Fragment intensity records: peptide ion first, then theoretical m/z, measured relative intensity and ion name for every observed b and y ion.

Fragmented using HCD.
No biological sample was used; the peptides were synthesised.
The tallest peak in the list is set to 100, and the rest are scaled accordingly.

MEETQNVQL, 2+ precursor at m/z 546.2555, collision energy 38
132.10 | 99 "y1"
260.16 | 34 "y2"
261.09 | 100 "b2"
390.13 | 60 "b3"
491.18 | 27 "b4"
619.24 | 33 "b5"
733.28 | 28 "b6"

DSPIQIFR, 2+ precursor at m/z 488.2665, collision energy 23
175.12 | 2 "y1"
203.07 | 6 "b2"
300.12 | 1 "b3"
322.19 | 4 "y2"
387.24 | 100 "y6++"
413.20 | 1 "b4"
430.75 | 3 "y7++"
435.27 | 5 "y3"
541.26 | 1 "b5"
563.33 | 13 "y4"
654.35 | 1 "b6"
676.41 | 4 "y5"
773.47 | 15 "y6"
801.41 | 1 "b7"

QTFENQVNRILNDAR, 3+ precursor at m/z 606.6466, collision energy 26
175.12 | 4 "y1"
230.11 | 14 "b2"
246.16 | 76 "y2"
294.66 | 1 "y5++"
361.18 | 2 "y3"
377.18 | 1 "b3"
429.25 | 9 "y7++"
475.23 | 20 "y4"
486.27 | 36 "y8++"
535.81 | 40 "y9++"
588.31 | 23 "y5"
599.84 | 38 "y10++"
620.27 | 1 "b5"
656.86 | 100 "y11++"
701.39 | 7 "y6"
721.38 | 63 "y12++"
786.89 | 6 "b13++"
794.91 | 95 "y13++"
845.44 | 24 "y14++"

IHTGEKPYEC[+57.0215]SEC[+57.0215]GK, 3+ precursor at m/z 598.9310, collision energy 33
147.11 | 10 "y1"
204.13 | 14 "y2"
251.15 | 81 "b2"
352.20 | 10 "b3"
364.16 | 17 "y3"
493.21 | 15 "y4"
565.22 | 20 "y9++"
580.24 | 22 "y5"
629.27 | 11 "y10++"
722.30 | 19 "y12++"
740.27 | 20 "y6"
772.82 | 100 "y13++"
869.31 | 18 "y7"
1032.38 | 14 "y8"
1129.43 | 52 "y9"

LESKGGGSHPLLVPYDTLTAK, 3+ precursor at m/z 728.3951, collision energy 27
147.11 | 8 "y1"
243.13 | 18 "b2"
427.21 | 18 "b9++"
454.74 | 15 "y8++"
475.74 | 7 "b10++"
532.28 | 37 "b11++"
533.33 | 7 "y5"
588.82 | 51 "b12++"
629.33 | 6 "b7"
638.36 | 39 "b13++"
648.36 | 9 "y6"
665.88 | 23 "y12++"
811.42 | 7 "y7"
853.42 | 33 "b9"
863.46 | 31 "y17++"
908.47 | 100 "y8"
971.03 | 26 "y19++"
1007.54 | 25 "y9"
1120.62 | 18 "y10"
1330.76 | 9 "y12"

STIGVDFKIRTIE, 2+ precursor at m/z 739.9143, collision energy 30
148.06 | 7 "y1"
189.09 | 47 "b2"
261.14 | 3 "y2"
302.17 | 9 "b3"
359.19 | 71 "b4"
362.19 | 2 "y3"
380.24 | 3 "y6++"
453.77 | 9 "y7++"
458.26 | 15 "b5"
511.29 | 17 "y8++"
518.29 | 42 "y4"
559.32 | 11 "b10++"
560.82 | 19 "y9++"
573.29 | 12 "b6"
589.33 | 83 "y10++"
609.85 | 24 "b11++"
631.38 | 46 "y5"
645.87 | 96 "y11++"
666.39 | 25 "b12++"
696.40 | 17 "y12++"
720.36 | 3 "b7"
759.47 | 42 "y6"
848.45 | 2 "b8"
906.54 | 61 "y7"
961.54 | 9 "b9"
1021.57 | 100 "y8"
1117.64 | 3 "b10"
1120.64 | 19 "y9"
1177.66 | 86 "y10"
1218.68 | 1 "b11"
1290.74 | 16 "y11"

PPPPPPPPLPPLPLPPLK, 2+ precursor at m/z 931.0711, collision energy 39
147.11 | 23 "y1"
195.11 | 47 "b2"
260.20 | 10 "y2"
292.17 | 14 "b3"
357.25 | 36 "y3"
389.22 | 6 "b4"
454.30 | 100 "y4"
639.91 | 17 "y12++"
664.44 | 7 "y6"
688.44 | 12 "y13++"
736.97 | 6 "y14++"
874.58 | 4 "y8"
890.51 | 7 "b9"
971.63 | 17 "y9"
1181.77 | 10 "y11"
1278.82 | 21 "y12"
1375.87 | 8 "y13"
1472.92 | 5 "y14"

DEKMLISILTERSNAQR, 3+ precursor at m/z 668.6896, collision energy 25
175.12 | 8 "y1"
245.08 | 5 "b2"
366.20 | 2 "y6++"
373.17 | 8 "b3"
481.24 | 5 "y8++"
504.21 | 16 "b4"
537.79 | 5 "y9++"
594.33 | 9 "y10++"
617.30 | 12 "b5"
637.84 | 38 "y11++"
694.39 | 55 "y12++"
730.38 | 7 "b6"
731.39 | 4 "y6"
750.93 | 75 "y13++"
816.45 | 100 "y14++"
880.50 | 15 "y15++"